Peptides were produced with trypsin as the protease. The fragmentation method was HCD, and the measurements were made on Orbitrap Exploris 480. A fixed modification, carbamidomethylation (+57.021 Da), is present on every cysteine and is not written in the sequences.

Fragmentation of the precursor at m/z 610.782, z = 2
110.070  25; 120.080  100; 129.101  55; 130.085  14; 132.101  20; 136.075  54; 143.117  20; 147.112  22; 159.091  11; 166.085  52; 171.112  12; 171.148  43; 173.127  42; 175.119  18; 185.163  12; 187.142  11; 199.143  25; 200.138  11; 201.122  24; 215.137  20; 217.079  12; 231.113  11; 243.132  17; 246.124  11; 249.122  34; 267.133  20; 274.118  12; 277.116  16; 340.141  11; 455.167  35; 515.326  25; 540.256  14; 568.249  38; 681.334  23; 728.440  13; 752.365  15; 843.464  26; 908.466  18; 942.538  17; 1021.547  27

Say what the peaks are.
166.085 y(1) +F
267.133 y(2) +T
340.141 b(3) +AMH
455.167 b(4) +D
568.249 b(5) +I
681.334 b(6) +I
752.365 b(7) +A
249.122 y(2)-H2O
540.256 a(5)
110.070 immonium H
120.080 immonium F

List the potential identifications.
AMHDIIASDTF
Confidence: 85%
Alternatives: AMHDLIASDTF (prob. 15%)

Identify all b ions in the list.
b3, b4, b5, b6 and b7.

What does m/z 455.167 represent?
The ion b(4) gives the peak at m/z 455.167; it corresponds to the first 4 residues (AMHD), charge 1+.

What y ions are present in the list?
y1 and y2.